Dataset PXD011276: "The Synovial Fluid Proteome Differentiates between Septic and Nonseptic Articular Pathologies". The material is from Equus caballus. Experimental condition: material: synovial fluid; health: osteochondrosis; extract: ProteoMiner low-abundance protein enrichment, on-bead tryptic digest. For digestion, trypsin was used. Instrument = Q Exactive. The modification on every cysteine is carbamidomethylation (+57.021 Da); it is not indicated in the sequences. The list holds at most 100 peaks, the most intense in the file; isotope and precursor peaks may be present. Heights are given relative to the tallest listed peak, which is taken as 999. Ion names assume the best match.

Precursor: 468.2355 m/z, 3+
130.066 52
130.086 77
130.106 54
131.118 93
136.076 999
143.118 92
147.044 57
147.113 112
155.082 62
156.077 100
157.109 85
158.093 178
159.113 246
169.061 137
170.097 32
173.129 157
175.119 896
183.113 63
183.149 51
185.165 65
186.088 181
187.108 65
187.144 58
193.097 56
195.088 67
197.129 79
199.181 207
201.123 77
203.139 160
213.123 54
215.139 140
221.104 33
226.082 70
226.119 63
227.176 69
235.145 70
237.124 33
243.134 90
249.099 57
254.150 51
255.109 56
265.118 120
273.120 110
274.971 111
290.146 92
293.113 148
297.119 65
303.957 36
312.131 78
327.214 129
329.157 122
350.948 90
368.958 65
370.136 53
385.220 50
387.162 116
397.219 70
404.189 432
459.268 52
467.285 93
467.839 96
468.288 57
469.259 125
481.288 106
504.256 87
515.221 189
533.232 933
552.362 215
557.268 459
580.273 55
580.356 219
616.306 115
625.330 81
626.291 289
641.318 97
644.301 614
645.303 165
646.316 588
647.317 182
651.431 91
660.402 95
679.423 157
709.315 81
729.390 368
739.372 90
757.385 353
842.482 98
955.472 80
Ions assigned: 175.119 (y1); 290.146 (y2); 404.189 (y3); 533.232 (y4); 646.316 (y5); 329.157 (b3); 557.268 (b5); 644.301 (b6); 757.385 (b7); 157.109 (y1-H2O); 158.093 (y1-NH3); 273.120 (y2-NH3); 387.162 (y3-NH3); 515.221 (y4-H2O); 312.131 (b3-NH3); 156.077 (b3-H2O²⁺); 626.291 (b6-H2O); 739.372 (b7-H2O); 616.306 (a6); 729.390 (a7); 173.129 (int(SL-CO)); 183.113 (int(SL-H2O)); 199.181 (int(LL-CO)); 201.123 (int(SL)); 215.139 (int(LE-CO)); 227.176 (int(LL)); 243.134 (int(LE)); 385.220 (int(DRI)); 645.303 (b6 13C); 647.317 (y5 13C)
Suggested sequence: GDRIDSLLENDR (prob. 0.99)
Modifications: none
Molecular formula: C56H95N19O23
Calculated mass: 1401.6848 Da
Precursor mass error: -0.1 ppm
Matched intensity: 55%
Cleavages seen: 8 of 11
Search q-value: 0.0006
Protein match: Clusterin (CLU, Q29482)
Observed mass: 1401.685 Da
Cleavage: one end was not made by the enzyme
Residues the ladder does not order: G1-R3, I4-D5